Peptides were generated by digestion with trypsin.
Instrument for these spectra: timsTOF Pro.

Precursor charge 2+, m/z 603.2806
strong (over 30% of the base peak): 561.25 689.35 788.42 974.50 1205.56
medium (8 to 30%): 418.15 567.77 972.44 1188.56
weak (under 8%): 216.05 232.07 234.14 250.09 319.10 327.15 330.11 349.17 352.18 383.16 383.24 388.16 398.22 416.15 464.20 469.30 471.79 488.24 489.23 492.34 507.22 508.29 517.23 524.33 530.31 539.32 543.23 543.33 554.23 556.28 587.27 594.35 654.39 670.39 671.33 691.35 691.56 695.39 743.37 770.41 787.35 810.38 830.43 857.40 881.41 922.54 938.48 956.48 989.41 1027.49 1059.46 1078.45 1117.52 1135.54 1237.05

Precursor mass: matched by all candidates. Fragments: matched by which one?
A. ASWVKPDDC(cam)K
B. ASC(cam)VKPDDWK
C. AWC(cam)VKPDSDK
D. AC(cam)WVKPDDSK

Answer D: AC(cam)WVKPDDSK. The b and y ions that match come to 2 for A, 3 for B, 10 for C and 13 for D.

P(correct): 0.99
Matched peaks:
1205.56: precursor
561.25: y5
974.50: y8
689.35: y6
788.42: y7
567.77: y9²⁺
418.15: b3
1117.52: y9-NH3
543.23: y5-H2O
956.48: y8-H2O
232.07: b2
517.23: b4
857.40: b7
671.33: y6-H2O
770.41: y7-H2O
1059.46: b9
464.20: y4
234.14: y2
349.17: y3